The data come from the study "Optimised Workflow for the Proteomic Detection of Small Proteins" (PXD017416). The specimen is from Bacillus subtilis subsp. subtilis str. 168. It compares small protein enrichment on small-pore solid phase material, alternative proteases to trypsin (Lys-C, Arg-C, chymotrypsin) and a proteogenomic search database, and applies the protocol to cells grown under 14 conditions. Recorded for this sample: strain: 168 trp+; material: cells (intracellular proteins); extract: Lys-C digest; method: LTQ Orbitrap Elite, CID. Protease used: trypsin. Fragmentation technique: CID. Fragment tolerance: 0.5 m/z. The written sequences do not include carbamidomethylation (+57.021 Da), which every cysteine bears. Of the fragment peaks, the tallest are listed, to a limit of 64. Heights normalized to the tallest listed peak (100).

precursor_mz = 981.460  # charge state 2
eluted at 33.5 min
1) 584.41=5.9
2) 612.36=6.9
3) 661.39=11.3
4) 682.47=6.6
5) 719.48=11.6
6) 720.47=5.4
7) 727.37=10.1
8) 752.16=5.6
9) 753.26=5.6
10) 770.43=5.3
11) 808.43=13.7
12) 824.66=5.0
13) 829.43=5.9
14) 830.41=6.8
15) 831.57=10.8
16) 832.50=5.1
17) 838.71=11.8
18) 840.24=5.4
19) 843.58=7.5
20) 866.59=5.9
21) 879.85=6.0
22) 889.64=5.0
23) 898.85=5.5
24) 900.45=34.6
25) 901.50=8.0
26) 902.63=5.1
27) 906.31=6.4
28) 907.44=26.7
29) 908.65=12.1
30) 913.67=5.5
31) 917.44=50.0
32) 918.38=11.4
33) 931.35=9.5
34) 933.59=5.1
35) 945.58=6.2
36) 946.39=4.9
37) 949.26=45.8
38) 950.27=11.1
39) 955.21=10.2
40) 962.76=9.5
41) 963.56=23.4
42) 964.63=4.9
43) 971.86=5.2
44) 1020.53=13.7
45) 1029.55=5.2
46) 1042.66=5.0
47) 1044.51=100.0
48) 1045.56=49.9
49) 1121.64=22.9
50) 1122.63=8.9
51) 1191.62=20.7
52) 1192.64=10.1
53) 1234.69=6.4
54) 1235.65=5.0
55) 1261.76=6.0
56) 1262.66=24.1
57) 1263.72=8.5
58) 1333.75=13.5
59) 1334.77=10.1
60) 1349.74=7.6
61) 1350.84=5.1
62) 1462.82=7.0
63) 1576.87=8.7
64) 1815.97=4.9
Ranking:
#1 GEVVNEAAM[Oxidation]PDLTDDQLK with an M+1 precursor, probability 75%
#2 GEVVN[Deamidated]EAAM[Oxidation]PDLTDDQLK, probability 10%
Protein match: Pyruvate dehydrogenase E1 component subunit alpha (pdhA, P21881); Protein's organism: Bacillus subtilis; Observed mass: 1960.905 Da (M+1 peak)
What each peak is, taking the likeliest candidate: 1044.51 -> y9, 917.44 -> b9, 1045.56 -> y9 isotope, 900.45 -> b9-NH3, 1262.66 -> y11, 1191.62 -> y10, 1333.75 -> y12, 838.71 -> y15 2+, 719.48 -> y6, 918.38 -> b9 isotope, 1334.77 -> y12 isotope, 1192.64 -> y10 isotope, 1576.87 -> y14, 1263.72 -> y11 isotope, 901.50 -> b9-NH3 isotope, 1462.82 -> y13, 682.47 -> b7-NH3, 829.43 -> y15-H2O 2+, 753.26 -> b8-NH3, 720.47 -> y6 isotope, 770.43 -> b8, 832.50 -> y7